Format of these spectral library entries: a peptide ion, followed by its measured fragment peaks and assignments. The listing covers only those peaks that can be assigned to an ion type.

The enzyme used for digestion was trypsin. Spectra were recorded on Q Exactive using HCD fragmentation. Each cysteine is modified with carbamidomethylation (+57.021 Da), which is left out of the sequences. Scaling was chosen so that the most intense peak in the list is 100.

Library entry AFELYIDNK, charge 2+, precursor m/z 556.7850
84.045 (7) <Imm-E-H2O>
84.082 (6) <Imm-K-NH3>
86.097 (69) <Imm-L/I>
87.056 (3) <Imm-N>
102.055 (6) <Imm-E>
120.081 (70) <Imm-F>
129.102 (17) <y1-H2O>
130.087 (3) <y1-NH3>
136.076 (14) <Imm-Y>
147.113 (6) <y1>
191.118 (100) <a2>
201.123 (4) <int(ID-CO)>
215.139 (6) <int(EL-CO)>
219.113 (56) <b2>
229.118 (2) <int(ID)>
243.133 (9) <int(EL)>
244.129 (4) <y2-NH3>
249.123 (6) <int(FE-CO)>
249.159 (5) <int(LY-CO)>
261.156 (22) <y2>
277.118 (8) <int(FE)>
277.155 (4) <int(LY)>
348.156 (21) <b3>
359.156 (4) <y3-NH3>
376.182 (21) <y3>
392.182 (3) <int(YID)>
461.242 (5) <b4>
489.267 (17) <y4>
652.330 (34) <y5>
765.415 (28) <y6>
876.447 (7) <y7-H2O>
894.457 (32) <y7>
Confidence: confident

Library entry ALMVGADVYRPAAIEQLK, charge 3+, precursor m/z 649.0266
136.076 (8) <Imm-Y>
147.113 (9) <y1>
157.134 (44) <a2>
185.129 (36) <b2>
187.071 (4) <int(AD)>
203.121 (21) <int(MV-CO)>
228.134 (4) <int(VGA)>
231.116 (7) <int(MV)>
242.150 (3) <int(QL)>
260.197 (8) <y2>
316.169 (19) <b3>
343.163 (3) <int(VGAD)>
388.254 (4) <y3>
517.300 (4) <y4>
594.840 (3) <y10++>
644.373 (11) <y11++>
701.888 (8) <y12++>
737.408 (11) <y13++>
765.917 (100) <y14++>
815.451 (66) <y15++>
869.509 (7) <y8>
880.972 (51) <y16++>
Confidence: confident